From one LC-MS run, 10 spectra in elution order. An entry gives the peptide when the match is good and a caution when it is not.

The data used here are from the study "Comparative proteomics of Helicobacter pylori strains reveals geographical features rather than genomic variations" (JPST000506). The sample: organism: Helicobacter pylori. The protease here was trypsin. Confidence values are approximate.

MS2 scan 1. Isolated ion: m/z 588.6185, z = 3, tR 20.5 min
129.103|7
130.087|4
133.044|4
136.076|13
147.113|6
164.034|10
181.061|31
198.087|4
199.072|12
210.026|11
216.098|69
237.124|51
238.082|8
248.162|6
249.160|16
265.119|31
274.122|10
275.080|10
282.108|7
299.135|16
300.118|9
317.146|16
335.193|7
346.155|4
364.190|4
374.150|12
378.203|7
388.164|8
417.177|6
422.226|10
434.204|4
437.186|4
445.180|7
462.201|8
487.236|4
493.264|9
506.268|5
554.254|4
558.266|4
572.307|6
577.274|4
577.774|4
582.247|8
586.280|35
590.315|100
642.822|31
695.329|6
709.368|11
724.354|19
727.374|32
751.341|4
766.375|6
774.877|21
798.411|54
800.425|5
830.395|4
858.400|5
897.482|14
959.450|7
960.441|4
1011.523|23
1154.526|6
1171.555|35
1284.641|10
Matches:
  TNTQ(deam)KGYLYGSGSATSK (confidence 45%)
Neutral mass: 1762.834 Da
Assignments: 129.103 = y1-H2O+, 130.087 = y1-NH3+, 136.076 = Imm-Y, 147.113 = y1+, 198.087 = b2-H2O+, 199.072 = b2-NH3+, 216.098 = b2+, 299.135 = b3-H2O+, 300.118 = b3-NH3+, 317.146 = b3+, 335.193 = y3+, 493.264 = y5+, 558.266 = y11-H2O++, 724.354 = y14++, 766.375 = y15-NH3++, 774.877 = y15++

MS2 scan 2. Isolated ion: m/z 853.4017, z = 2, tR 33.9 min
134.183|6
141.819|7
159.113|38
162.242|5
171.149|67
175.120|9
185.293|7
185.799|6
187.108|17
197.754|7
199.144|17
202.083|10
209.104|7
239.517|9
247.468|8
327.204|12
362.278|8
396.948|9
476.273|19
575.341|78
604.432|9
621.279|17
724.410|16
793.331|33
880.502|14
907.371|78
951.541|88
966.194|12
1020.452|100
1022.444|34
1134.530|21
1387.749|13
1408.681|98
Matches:
  SVANSNIINGN(deam)NTAC(cam)R (confidence 85%)
Neutral mass: 1704.789 Da | Order not fixed by the main ion series: S1-V2, A3-I7, G10-N11, N12-C15
Assignments: 159.113 = a2+, 175.120 = y1+, 187.108 = b2+, 621.279 = y5+, 793.331 = y7+, 907.371 = y8+, 1020.452 = y9+

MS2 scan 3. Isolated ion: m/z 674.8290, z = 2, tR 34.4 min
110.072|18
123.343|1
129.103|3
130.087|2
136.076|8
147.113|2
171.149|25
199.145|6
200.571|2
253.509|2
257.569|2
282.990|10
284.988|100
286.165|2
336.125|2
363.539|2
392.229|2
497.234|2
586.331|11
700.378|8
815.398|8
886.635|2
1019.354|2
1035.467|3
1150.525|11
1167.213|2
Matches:
  VVDGYDNPVNTR (confidence 85%)
Neutral mass: 1347.643 Da | Order not fixed by the main ion series: G4-Y5, P8-R12
Assignments: 136.076 = Imm-Y, 171.149 = a2+, 199.145 = b2+, 586.331 = y5+, 700.378 = y6+, 815.398 = y7+, 1035.467 = y9+, 1150.525 = y10+

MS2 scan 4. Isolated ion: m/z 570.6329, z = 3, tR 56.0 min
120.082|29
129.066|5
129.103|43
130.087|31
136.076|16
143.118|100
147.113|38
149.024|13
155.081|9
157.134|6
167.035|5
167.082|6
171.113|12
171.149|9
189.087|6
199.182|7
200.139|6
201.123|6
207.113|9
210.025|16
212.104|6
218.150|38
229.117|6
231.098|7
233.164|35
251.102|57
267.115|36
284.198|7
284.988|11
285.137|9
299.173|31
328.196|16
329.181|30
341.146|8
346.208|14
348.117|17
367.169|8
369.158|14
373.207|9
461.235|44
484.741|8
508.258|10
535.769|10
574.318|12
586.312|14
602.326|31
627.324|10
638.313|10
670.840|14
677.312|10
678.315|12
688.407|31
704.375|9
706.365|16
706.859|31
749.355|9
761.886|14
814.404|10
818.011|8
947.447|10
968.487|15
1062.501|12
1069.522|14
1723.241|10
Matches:
  GLQASALTHQEIN(deam)QAK (confidence 99%)
Neutral mass: 1708.877 Da | Order not fixed by the main ion series: G1-L2, A6-L7, H9-E11
Assignments: 129.103 = y1-H2O+, 130.087 = y1-NH3+, 143.118 = a2+, 147.113 = y1+, 171.113 = b2+, 200.139 = y2-H2O+, 201.123 = y2-NH3+, 218.150 = y2+, 229.117 = internal IN(deam), 299.173 = b3+, 328.196 = y3-H2O+, 329.181 = y3-NH3+, 346.208 = y3+, 367.169 = internal THQ, 373.207 = internal SALT, 461.235 = y4+, 484.741 = y8++, 574.318 = y5+, 627.324 = y11++, 670.840 = y12++, 706.365 = y13++, 761.886 = y14-NH3++, 814.404 = y7-NH3+, 968.487 = y8+, 1069.522 = y9+

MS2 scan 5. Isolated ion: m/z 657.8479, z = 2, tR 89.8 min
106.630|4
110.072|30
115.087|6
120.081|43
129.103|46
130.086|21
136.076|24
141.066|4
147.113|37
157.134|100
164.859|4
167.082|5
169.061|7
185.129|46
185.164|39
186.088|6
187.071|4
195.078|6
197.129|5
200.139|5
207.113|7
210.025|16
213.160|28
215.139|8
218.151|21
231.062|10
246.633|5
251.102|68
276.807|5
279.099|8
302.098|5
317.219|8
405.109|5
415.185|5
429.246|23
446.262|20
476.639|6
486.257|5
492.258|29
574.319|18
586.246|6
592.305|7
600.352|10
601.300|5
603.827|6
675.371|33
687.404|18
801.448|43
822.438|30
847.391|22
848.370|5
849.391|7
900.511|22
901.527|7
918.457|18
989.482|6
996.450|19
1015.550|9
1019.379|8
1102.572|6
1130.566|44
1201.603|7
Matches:
  LAN(deam)DVNLQEVAK (confidence 99%)
Neutral mass: 1313.681 Da | Order not fixed by the main ion series: none
Assignments: 129.103 = y1-H2O+, 130.086 = y1-NH3+, 147.113 = y1+, 157.134 = a2+, 185.129 = b2+, 200.139 = y2-H2O+, 218.151 = y2+, 302.098 = internal AN(deam)D, 317.219 = y3+, 415.185 = b4+, 446.262 = y4+, 574.319 = y5+, 592.305 = y11-H2O++, 601.300 = y11++, 687.404 = y6+, 801.448 = y7+, 900.511 = y8+, 1015.550 = y9+, 1130.566 = y10+, 1201.603 = y11+

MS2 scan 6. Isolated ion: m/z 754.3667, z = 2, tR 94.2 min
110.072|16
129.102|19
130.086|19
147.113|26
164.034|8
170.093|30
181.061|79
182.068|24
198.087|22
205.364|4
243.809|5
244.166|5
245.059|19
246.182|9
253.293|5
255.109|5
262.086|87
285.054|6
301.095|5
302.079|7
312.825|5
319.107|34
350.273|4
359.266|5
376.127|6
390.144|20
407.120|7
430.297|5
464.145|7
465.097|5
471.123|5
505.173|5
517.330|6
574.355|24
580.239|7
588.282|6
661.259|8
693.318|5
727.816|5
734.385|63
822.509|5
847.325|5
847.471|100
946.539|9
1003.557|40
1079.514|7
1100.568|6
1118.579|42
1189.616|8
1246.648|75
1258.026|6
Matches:
  (cam)-GM(ox)GADGVIC(cam)GSALVK (confidence 75%)
Neutral mass: 1506.719 Da
Assignments: 129.102 = y1-H2O+, 130.086 = y1-NH3+, 147.113 = y1+, 198.087 = b2-CH4SO+, 246.182 = y2+, 255.109 = b3-CH4SO+, 262.086 = b2+, 301.095 = b3-H2O+, 319.107 = b3+, 359.266 = y3+, 376.127 = internal C(cam)GSA, 390.144 = b4+, 430.297 = y4+, 505.173 = b5+, 517.330 = y5+, 574.355 = y6+, 661.259 = b7+, 734.385 = y7+, 847.471 = y8+, 946.539 = y9+, 1003.557 = y10+, 1100.568 = y11-H2O+, 1118.579 = y11+, 1189.616 = y12+, 1246.648 = y13+

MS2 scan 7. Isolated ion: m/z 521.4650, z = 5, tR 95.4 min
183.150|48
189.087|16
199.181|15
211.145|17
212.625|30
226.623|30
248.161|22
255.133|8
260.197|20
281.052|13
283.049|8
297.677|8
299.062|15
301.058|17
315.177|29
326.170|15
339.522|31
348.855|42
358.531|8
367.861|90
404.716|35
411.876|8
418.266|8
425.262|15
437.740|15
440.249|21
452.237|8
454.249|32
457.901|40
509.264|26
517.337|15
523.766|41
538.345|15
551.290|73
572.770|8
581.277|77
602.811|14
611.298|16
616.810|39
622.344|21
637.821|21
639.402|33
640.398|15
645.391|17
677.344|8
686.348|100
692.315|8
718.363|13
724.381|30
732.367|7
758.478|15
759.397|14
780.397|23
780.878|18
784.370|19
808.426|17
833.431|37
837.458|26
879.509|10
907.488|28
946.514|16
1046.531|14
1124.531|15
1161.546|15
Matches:
  RTGHGIWVHGMPLN(deam)GDRNELNTK (confidence 99%)
Neutral mass: 2602.289 Da | Order not fixed by the main ion series: R1-G3, G15-D16, R17-N21, T22-K23
Assignments: 183.150 = internal PL-CO, 211.145 = internal PL, 226.623 = b4++, 248.161 = y2+, 255.133 = b5++, 315.177 = b3+, 326.170 = internal PLN(deam), 348.855 = b9+++, 367.861 = b10+++, 404.716 = b7++, 437.740 = y7++, 452.237 = b4+, 454.249 = b8++, 457.901 = y12+++, 509.264 = b5+, 523.766 = y9++, 551.290 = b10++, 572.770 = y10-NH3++, 581.277 = y10++, 616.810 = b11++, 622.344 = b6+, 637.821 = y11++, 677.344 = y12-H2O++, 686.348 = y12++, 808.426 = b7+, 907.488 = b8+, 1046.531 = y9+, 1161.546 = y10+

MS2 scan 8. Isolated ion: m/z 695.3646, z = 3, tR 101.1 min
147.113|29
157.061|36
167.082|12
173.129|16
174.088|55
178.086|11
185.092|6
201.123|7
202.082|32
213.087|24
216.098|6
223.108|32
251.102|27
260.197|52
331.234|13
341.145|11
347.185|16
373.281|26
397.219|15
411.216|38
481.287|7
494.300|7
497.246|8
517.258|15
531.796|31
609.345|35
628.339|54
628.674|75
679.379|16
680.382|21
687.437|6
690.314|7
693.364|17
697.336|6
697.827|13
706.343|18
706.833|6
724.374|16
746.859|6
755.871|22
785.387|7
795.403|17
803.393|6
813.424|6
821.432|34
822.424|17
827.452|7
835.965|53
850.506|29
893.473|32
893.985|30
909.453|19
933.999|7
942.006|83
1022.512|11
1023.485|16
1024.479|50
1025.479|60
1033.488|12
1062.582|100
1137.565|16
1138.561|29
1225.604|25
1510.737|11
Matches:
  NSPN(deam)QRPVQPDYNTVIIK (confidence 80%)
  NSPNQRPVQ(deam)PDYNTVIIK (confidence 15%)
Neutral mass: 2083.072 Da
Assignments (first sequence): 147.113 = y1+, 174.088 = a2+, 202.082 = b2+, 260.197 = y2+, 341.145 = internal PN(deam)Q, 373.281 = y3+, 481.287 = internal QRPV, 497.246 = internal PN(deam)QR, 531.796 = y9++, 628.339 = y16+++, 628.674 = y16+++ isotope, 687.437 = y6+, 690.314 = internal PDYNTV, 693.364 = internal PN(deam)QRPV, 827.452 = y14-NH3++, 835.965 = y14++, 850.506 = y7+, 893.473 = y15++, 942.006 = y16++, 1062.582 = y9+

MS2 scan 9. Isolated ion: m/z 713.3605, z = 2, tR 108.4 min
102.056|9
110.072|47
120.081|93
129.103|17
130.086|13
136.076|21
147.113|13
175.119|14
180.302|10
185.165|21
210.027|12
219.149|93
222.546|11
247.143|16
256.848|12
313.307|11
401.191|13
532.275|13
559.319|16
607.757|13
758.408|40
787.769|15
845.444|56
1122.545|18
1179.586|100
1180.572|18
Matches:
  VFGGGYSAQAEALR (confidence 90%)
Neutral mass: 1424.706 Da | Order not fixed by the main ion series: V1-F2, G4-Y6, A8-Q9, A10-L13
Assignments: 102.056 = Imm-E, 120.081 = Imm-F, 136.076 = Imm-Y, 175.119 = y1+, 219.149 = a2+, 247.143 = b2+, 559.319 = y5+, 758.408 = y7+, 845.444 = y8+, 1122.545 = y11+, 1179.586 = y12+

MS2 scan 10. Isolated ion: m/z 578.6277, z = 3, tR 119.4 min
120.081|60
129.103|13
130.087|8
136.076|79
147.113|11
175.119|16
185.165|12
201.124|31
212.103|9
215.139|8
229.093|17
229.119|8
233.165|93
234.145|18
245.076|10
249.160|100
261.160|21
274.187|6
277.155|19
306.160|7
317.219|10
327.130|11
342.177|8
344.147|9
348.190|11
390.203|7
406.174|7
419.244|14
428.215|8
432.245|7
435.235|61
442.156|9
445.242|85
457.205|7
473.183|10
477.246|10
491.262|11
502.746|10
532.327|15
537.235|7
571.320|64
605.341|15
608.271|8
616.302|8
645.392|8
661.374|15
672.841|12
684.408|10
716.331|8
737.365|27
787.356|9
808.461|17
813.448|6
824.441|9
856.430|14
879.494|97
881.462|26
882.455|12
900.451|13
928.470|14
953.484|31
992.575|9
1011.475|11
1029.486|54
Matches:
  FIELAN(deam)RDTIDPNSK (confidence 90%)
Neutral mass: 1732.861 Da | Order not fixed by the main ion series: F1-I2, A5-D11
Assignments: 120.081 = Imm-F, 129.103 = y1-H2O+, 130.087 = y1-NH3+, 147.113 = y1+, 233.165 = a2+, 234.145 = y2+, 261.160 = b2+, 327.130 = internal DPN, 348.190 = y3+, 390.203 = b3+, 428.215 = y4-NH3+, 445.242 = y4+, 616.302 = y11++, 672.841 = y12++, 737.365 = y13++